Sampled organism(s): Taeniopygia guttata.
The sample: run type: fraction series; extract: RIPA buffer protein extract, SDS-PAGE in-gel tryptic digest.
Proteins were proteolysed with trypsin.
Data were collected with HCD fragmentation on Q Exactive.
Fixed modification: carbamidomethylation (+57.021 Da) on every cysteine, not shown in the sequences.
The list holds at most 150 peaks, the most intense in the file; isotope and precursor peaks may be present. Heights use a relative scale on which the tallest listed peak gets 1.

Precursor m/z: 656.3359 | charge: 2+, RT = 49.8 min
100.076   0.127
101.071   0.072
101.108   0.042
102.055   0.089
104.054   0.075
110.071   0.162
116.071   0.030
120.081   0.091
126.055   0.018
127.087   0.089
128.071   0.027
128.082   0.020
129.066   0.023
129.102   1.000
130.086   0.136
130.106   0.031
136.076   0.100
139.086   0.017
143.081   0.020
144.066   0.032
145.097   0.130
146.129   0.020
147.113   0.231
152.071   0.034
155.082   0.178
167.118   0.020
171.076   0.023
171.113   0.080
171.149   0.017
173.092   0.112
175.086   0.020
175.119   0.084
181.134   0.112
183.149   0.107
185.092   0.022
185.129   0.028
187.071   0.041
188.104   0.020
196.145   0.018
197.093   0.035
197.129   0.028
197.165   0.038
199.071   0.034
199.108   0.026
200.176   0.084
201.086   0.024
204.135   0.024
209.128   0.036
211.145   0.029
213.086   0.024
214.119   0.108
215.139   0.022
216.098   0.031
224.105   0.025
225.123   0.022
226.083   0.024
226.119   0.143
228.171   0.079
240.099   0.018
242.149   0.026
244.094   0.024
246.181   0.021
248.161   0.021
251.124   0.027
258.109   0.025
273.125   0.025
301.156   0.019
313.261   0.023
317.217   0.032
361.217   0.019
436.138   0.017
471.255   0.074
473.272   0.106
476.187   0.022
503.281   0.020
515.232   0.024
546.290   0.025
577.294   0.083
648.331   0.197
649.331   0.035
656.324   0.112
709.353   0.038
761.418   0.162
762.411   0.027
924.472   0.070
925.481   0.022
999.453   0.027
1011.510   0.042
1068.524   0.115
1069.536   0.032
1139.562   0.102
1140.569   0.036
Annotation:
ion	m/z
y1 +R	175.119
y3 +SV	361.217
y5 +SQ(+0.98)	577.294
y6 +A	648.331
y7 +I	761.418
y8 +Y	924.472
y9 +S	1011.510
y10 +G	1068.524
y11 +A	1139.562
b2 +AT	173.092
b4 +AG	301.156
b2-H2O	155.082
b3-H2O	226.119
a2	145.097
internal-AGS	216.098
Imm-Y	136.076
y6 iso1	649.331
y8 iso1	925.481
y10 iso1	1069.536
y11 iso1	1140.569
Likeliest peptide: ATAGSYIASQ(+0.98)SVR
Estimated confidence: 90%
Mods: deamidation on Q10 | Precursor error: +8.1 ppm | Explained intensity: 29% | Backbone bonds with an ion: 9 of 12 | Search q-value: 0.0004 | Observed mass: 1310.657 Da | Stretches of unproven order: A1-T2, S9-Q10, S11-V12